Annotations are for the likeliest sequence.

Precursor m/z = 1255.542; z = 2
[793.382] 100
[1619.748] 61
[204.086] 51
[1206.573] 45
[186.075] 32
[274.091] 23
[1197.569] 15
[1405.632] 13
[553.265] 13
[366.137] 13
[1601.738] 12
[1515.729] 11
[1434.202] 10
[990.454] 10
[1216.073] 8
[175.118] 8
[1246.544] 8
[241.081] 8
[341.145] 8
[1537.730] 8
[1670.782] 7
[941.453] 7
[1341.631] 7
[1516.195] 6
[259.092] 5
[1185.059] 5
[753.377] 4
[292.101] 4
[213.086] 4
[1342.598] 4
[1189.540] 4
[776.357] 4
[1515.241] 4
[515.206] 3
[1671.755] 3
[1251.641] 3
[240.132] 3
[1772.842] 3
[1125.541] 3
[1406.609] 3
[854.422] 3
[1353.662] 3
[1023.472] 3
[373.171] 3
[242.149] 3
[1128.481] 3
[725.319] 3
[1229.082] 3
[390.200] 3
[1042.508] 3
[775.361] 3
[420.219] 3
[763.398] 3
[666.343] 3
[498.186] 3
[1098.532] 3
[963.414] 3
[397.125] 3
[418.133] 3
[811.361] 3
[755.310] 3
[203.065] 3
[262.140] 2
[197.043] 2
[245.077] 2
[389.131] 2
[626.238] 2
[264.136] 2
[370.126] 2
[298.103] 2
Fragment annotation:
m/z 262.140: y2
m/z 373.171: y3-NH3
m/z 390.200: y3
m/z 498.186: b5-NH3
m/z 515.206: b5
m/z 553.265: y4
m/z 626.238: b6-NH3
m/z 666.343: y5
m/z 725.319: b7-NH3
m/z 753.377: y6
m/z 811.361: b8-H3PO4
m/z 854.422: y7
m/z 941.453: y8
m/z 1042.508: y9
m/z 1125.541: y10-CH4SO
m/z 1189.540: y10
m/z 1246.544: parent-H2O++
m/z 1405.632: y12
m/z 1537.730: y14-CH4SO
m/z 1601.738: y14
m/z 1670.782: y15-H3PO4
Rank 1: QSSPDQVS[Phospho]PVSEM[Oxidation]TSTSLYQDK (99%)
Modified residues: phosphorylation on S8 and oxidation on M13; Elemental formula: C100H161N26O45PS; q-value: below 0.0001; Observed mass: 2509.069 Da; Residues whose order the peaks leave open: Q1-D5, Q6-S8, P9-V10, S11-E12, D21-K22

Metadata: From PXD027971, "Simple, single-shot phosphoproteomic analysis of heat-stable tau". The study covers Macaca mulatta and Rattus norvegicus. Proteolysis: trypsin. The experiment used Q Exactive as its mass spectrometer.